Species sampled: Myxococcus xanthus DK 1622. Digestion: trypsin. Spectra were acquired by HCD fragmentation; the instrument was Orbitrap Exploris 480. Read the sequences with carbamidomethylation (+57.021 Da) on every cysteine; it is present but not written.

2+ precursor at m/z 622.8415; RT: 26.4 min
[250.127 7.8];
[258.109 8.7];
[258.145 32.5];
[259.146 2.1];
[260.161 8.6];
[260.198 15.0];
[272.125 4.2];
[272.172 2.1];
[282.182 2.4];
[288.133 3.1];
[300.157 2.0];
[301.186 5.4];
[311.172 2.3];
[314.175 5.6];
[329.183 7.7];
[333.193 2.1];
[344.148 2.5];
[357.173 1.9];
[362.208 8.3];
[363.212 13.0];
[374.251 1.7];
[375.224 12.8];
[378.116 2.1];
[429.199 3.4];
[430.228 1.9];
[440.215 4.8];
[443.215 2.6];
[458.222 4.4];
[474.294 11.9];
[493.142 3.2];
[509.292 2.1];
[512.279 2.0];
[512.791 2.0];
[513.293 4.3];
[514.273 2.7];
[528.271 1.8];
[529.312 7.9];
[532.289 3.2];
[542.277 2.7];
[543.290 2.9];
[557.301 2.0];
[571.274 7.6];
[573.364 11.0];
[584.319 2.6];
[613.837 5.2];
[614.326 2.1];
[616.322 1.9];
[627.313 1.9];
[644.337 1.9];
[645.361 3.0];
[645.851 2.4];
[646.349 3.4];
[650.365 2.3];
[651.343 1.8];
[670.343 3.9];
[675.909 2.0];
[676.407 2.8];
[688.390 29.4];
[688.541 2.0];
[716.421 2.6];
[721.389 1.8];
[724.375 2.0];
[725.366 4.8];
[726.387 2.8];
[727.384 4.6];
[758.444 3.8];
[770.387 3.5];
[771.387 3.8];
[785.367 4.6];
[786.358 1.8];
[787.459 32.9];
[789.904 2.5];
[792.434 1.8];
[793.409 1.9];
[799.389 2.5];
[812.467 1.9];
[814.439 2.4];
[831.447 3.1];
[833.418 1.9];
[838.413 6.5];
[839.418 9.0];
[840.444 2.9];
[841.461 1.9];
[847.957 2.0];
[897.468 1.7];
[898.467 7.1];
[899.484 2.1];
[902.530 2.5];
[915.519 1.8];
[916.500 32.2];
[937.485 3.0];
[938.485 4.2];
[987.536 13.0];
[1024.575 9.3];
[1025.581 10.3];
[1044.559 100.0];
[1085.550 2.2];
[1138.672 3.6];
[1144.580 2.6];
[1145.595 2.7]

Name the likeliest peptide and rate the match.
SLGAEVDVVDLK
Estimated confidence: 99%

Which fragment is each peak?
y_10 1044.559, y_7 787.459, b_3 258.145, y_8 916.500, y_6 688.390, y_2 260.198, y_9 987.536, y_3 375.224, y_4 474.294, y_5 573.364, GAE internal 258.109, b_4 329.183, VDV internal 314.175, a_4 301.186, parent-H2O^2+ 613.837, b_5-H2O 440.215, b_5 458.222, b_8 771.387, DVVD internal 429.199, y_10-NH3^2+ 514.273, EVDV internal 443.215, EVD internal 344.148, b_4-H2O 311.172, parent-NH3^2+ 614.326, y_8-NH3 899.484, AEV internal 300.157, b_6 557.301, a_5 430.228

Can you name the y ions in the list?
y2, y3, y4, y5, y6, y7, y8, y9 and y10.